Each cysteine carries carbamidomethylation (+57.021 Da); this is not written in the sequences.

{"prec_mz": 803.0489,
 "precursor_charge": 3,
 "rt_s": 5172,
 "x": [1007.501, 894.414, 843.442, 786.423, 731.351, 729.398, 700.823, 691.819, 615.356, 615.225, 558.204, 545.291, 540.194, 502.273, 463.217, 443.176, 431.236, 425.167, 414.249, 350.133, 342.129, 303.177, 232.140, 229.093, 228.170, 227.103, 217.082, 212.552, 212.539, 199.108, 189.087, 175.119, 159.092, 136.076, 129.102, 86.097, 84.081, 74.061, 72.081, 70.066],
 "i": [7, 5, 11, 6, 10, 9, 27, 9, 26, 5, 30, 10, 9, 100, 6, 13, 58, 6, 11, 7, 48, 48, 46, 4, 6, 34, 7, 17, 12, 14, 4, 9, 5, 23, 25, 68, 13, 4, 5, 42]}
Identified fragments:
175.12: y1 +R
232.14: y2 +G
303.18: y3 +A
431.24: y4 +Q
502.27: y5 +A
615.36: y6 +L
729.40: y7 +N
786.42: y8 +G
843.44: y9 +G
700.82: y14^2
228.17: b2 +KV
414.25: b3 +W
545.29: b4 +M
731.35: b6 +GE
894.41: b7 +Y
1007.50: b8 +L
691.82: y14-18^2
189.09: internal DT-28
199.11: internal PE-28
217.08: internal DT
227.10: internal PE
229.09: internal GGN
342.13: internal PED
350.13: internal GEY
443.18: internal PEDT
463.22: internal GEYL
558.20: internal PEDTD
615.23: internal PEDTDG
70.07: Imm-P
72.08: Imm-V
74.06: Imm-T
84.08: Imm-K-17
86.10: Imm-L/I
136.08: Imm-Y
159.09: Imm-W
Putative peptide: KVWMGEYLPEDTDGGNLAQAGR - 99%
Chemical formula: C104H159N29O35S
Error: -1.1 ppm
Intensity explained: 91%
Backbone bonds with an ion: 15 of 21
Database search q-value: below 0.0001
Source protein: Phosphoketolase (CNAG_06923, J9VR37)
Protein's organism: Cryptococcus neoformans
Observed mass: 2406.125 Da

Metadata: Species sampled: Cryptococcus neoformans VNI. Conditions of this sample: strain: clinical isolate 2807 (VNI); material: cytoplasmic protein extract of yeast cells; medium: minimal medium. The proteins were cleaved with trypsin. Which instrument? Q Exactive HF.